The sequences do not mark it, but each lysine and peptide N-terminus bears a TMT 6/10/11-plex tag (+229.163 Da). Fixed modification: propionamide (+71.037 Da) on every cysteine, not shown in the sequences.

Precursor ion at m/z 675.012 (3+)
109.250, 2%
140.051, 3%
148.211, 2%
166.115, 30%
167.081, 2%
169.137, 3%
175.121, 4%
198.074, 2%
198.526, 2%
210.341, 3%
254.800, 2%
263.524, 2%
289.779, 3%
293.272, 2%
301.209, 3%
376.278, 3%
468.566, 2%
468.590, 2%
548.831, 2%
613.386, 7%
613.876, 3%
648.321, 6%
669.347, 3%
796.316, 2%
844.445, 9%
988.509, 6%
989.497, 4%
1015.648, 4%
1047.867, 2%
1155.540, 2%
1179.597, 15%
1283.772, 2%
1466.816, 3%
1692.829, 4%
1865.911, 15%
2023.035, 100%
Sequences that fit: {"ALWEDSGIQNAYDRR": "fairly confident"}
Modifications: only the fixed ones
Molecular formula: C85[13C]4H136N25[15N]O28
Cleavages seen: 5 of 14
From protein: Guanine nucleotide-binding protein subunit alpha-13 (Gna13, P27601)
Location: 151-165
Fragment ions: 166.12 y2^2; 175.12 y1; 301.21 b1; 669.35 precursor-17^3; 844.45 b5; 988.51 b7; 1179.60 y10; 1692.83 b13; 2023.04 precursor

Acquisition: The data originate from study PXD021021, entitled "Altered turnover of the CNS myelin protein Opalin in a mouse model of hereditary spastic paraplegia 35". The sample originates from Mus musculus. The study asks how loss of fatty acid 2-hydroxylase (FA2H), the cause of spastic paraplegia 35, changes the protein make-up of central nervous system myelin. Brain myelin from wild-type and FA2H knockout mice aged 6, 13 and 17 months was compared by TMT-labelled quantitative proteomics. Recorded for this sample: material: brain myelin; mixed conditions: wild type and FA2H knockout at 6, 13 and 17 months. Enzyme: trypsin. Which instrument? LTQ Orbitrap Velos. Peaks come from MaxQuant's processed lists, in which most multiply charged fragments are given as 1+.